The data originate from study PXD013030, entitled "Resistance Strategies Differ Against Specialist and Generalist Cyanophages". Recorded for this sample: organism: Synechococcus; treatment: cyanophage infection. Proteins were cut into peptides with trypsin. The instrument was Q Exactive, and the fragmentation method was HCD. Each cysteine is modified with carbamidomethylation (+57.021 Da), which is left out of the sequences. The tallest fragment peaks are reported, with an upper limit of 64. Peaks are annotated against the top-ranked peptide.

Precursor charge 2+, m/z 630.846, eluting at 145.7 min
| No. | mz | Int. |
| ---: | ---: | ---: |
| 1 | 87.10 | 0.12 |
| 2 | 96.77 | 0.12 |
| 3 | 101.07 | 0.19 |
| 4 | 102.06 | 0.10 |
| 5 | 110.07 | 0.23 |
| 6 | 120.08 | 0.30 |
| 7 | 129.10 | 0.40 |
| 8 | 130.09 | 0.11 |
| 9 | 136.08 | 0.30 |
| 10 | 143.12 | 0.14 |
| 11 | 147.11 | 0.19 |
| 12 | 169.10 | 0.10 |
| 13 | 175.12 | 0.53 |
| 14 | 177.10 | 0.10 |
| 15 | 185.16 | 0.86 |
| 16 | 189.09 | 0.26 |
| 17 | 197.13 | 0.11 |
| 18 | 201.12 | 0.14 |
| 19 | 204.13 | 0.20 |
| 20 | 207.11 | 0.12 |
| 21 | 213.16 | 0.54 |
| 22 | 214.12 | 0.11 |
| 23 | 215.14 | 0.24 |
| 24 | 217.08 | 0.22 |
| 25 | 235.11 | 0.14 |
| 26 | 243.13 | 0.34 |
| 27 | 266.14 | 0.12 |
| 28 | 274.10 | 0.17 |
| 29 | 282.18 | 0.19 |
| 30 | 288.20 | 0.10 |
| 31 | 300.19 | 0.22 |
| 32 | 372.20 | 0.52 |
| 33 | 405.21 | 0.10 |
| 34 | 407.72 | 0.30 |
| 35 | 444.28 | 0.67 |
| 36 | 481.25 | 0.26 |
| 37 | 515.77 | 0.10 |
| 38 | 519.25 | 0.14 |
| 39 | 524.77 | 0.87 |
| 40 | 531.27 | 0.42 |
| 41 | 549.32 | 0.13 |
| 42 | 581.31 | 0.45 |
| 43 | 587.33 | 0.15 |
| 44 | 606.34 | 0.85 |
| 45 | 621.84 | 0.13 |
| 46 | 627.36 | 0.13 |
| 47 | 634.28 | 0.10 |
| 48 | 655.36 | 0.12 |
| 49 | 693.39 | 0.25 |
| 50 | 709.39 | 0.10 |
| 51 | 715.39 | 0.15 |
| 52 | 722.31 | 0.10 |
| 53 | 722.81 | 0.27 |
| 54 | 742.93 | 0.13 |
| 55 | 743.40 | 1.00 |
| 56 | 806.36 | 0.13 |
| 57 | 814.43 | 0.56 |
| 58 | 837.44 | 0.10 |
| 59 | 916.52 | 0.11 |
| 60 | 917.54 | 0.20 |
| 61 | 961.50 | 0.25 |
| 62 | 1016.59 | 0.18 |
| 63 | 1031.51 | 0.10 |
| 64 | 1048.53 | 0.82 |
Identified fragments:
175.12,y1 +R
288.20,y2 +I
549.32,y4 +FN
606.34,y5 +G
743.40,y6 +H
372.20,y6²⁺
814.43,y7 +A
407.72,y7²⁺
961.50,y8 +F
481.25,y8²⁺
1048.53,y9 +S
524.77,y9²⁺
581.31,y10²⁺ +L
213.16,b2 +VL
300.19,b3 +S
655.36,b6 +FAH
1031.51,y9-NH3
515.77,y9-H2O²⁺
282.18,b3-H2O
185.16,a2
627.36,a6
621.84,precursor-H2O²⁺
201.12,internal LS
207.11,internal SF-CO
235.11,internal SF
110.07,imm(H)
120.08,imm(F)
Call: VLSFAHGFNIR
How sure: confident, 99%
Calculated mass: 1259.6775 Da
Share of listed intensity explained: 59%
Backbone bonds with an ion: 9 of 10
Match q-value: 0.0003
Order not fixed by the main ion series: F8-N9